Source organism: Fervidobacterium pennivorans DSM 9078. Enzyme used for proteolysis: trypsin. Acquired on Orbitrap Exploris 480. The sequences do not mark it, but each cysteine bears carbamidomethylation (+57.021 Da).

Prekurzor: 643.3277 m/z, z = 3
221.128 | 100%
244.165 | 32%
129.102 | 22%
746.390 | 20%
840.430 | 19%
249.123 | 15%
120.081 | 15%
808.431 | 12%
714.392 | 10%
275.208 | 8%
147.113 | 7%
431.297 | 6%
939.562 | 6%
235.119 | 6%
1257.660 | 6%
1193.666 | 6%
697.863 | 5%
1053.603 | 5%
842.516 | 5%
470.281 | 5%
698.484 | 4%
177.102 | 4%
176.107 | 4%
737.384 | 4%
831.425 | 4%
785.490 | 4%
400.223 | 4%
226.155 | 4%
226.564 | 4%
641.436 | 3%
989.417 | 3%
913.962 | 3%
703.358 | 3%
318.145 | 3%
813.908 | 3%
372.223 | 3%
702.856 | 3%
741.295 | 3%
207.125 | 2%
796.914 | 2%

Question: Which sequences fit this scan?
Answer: TFSTPHGM(ox)GGPGSGPIGVKK
Probability: 99%

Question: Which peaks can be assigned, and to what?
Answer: 221.13 = a2, 129.10 = y1-H2O, 746.39 = y16 2+, 840.43 = y18 2+, 249.12 = b2, 120.08 = immonium F, 808.43 = y18-CH4SO 2+, 714.39 = y16-CH4SO 2+, 275.21 = y2, 147.11 = y1, 431.30 = y4, 939.56 = y10, 235.12 = internal PH, 1257.66 = y14, 1193.67 = y14-CH4SO, 697.86 = y15 2+, 1053.60 = y12, 842.52 = y9, 470.28 = y10 2+, 737.38 = y16-H2O 2+, 831.43 = y18-H2O 2+, 785.49 = y8, 641.44 = y6, 989.42 = b10, 913.96 = y19 2+, 318.15 = b3-H2O, 207.13 = internal PH-CO, 796.91 = y17 2+

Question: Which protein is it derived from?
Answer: Probable glycine dehydrogenase (decarboxylating) subunit 2 (gcvPB, H9UCE6), residues 265 to 284.

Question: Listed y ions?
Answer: y1, y2, y4, y6, y8, y9, y10, y12, y14, y15, y16, y17, y18 and y19.